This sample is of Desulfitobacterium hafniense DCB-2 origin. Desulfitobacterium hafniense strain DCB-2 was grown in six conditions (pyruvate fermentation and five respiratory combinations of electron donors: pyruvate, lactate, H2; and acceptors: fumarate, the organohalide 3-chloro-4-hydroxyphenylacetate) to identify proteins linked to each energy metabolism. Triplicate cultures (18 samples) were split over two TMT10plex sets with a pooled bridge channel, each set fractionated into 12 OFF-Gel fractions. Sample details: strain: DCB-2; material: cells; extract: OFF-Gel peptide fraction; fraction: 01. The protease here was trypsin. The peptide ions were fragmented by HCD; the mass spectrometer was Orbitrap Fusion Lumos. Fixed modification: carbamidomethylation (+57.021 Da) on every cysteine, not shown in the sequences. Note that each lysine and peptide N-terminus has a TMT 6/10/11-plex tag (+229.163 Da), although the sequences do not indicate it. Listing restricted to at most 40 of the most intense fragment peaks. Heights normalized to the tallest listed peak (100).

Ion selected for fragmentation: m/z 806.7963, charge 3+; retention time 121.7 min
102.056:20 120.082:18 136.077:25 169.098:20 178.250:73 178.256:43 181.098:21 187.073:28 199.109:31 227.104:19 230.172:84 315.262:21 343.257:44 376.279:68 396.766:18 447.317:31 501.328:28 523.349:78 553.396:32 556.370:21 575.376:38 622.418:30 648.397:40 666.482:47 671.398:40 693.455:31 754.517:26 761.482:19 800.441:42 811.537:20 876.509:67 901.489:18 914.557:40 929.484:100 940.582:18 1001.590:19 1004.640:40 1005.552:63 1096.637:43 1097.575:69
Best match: GTLFLDEIGELSPELQAK, confident
Modifications: only the fixed ones
Matched intensity: 35%
Bonds covered: 10 of 17
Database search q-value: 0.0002
From protein: Sigma54 specific transcriptional regulator, Fis family (Dhaf_1361, B8G299)
Protein positions: 543-560
Organism: Desulfitobacterium hafniense
Observed mass: 2417.367 Da
Order taken from the database: G1-L3, I8-L11, P13-L15
Ion assignments:
| m/z | ion |
|---|---|
| 102.056 | imm(E) |
| 120.082 | imm(F) |
| 230.172 | tag ion |
| 376.279 | y1 |
| 447.317 | y2 |
| 501.328 | b3 |
| 575.376 | y3 |
| 648.397 | b4 |
| 761.482 | b5 |
| 876.509 | b6 |
| 914.557 | y6 |
| 1001.590 | y7 |
| 1005.552 | b7 |